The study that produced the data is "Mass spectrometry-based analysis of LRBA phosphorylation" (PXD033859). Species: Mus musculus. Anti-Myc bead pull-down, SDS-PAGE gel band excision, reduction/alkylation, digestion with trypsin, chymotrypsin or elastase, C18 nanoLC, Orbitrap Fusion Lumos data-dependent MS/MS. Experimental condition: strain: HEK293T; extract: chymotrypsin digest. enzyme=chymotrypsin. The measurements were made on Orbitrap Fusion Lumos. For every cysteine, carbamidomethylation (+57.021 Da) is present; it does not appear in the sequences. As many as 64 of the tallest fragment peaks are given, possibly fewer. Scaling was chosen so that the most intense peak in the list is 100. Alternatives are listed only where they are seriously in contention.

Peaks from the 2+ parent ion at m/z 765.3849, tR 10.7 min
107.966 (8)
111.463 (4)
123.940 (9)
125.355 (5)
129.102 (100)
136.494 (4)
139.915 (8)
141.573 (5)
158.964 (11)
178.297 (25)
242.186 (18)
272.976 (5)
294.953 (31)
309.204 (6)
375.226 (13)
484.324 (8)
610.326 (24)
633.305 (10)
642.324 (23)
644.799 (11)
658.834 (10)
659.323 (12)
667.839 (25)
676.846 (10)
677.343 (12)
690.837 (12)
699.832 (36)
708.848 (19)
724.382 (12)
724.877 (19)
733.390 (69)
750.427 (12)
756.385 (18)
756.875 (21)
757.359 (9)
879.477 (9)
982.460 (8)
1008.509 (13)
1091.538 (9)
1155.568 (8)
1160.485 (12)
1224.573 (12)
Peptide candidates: {"LKKNHEEEM[Oxidation]KDL": "secure, 99%"}
Modifications: oxidation on M9 | Monoisotopic mass: 1528.7555 Da | Intensity explained: 47% | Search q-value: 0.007 | Source protein: Keratin, type I cytoskeletal 10 (KRT10, P13645) | Protein positions: 283-294 | Species: Homo sapiens | Precursor neutral mass: 1528.755 Da | Residues whose order the peaks leave open: H5-E6
Annotation: {"b2": 242.186, "y3": 375.226, "b4": 484.324, "b10²⁺": 642.324, "y10²⁺": 644.799, "y11-CH4SO²⁺": 676.846, "y11-CH4SO²⁺ 13C": 677.343, "b11-H2O²⁺": 690.837, "b11²⁺": 699.832, "y11²⁺": 708.848, "b6-NH3": 733.390, "b6": 750.427, "precursor-H2O²⁺": 756.385, "precursor-NH3²⁺": 756.875, "b7": 879.477, "b8": 1008.509, "b9": 1155.568, "y9": 1160.485}